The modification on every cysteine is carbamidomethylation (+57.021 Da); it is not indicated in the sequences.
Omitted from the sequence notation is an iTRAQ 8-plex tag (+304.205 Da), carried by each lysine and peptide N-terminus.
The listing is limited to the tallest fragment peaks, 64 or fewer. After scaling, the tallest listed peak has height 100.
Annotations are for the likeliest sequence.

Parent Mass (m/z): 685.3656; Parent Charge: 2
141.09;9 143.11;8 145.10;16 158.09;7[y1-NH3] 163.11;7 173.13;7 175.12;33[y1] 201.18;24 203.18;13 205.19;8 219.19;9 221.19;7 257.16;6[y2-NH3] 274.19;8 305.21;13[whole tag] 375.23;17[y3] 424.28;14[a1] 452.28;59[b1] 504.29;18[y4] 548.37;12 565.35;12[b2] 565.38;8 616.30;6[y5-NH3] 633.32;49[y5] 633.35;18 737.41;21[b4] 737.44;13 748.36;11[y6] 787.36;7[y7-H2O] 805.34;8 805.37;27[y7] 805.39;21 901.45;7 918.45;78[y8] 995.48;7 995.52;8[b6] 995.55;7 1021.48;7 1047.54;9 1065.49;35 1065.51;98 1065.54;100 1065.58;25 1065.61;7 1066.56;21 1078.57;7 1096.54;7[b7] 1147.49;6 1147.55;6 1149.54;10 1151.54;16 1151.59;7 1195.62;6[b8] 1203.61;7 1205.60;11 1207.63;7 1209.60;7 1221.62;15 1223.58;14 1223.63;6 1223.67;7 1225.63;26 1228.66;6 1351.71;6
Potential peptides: {"FLGDEETVR": "very strong"}
Formula: C53[13C]7H96N15[15N]O20 | Precursor error: -1.9 ppm | Neutral mass: 1368.717 Da | Stretches of unproven order: none

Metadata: The origin of the sample is Felis catus. Conditions of this sample: time: 7 days post-infection. enzyme=trypsin. Note that the instrument was TripleTOF 5600.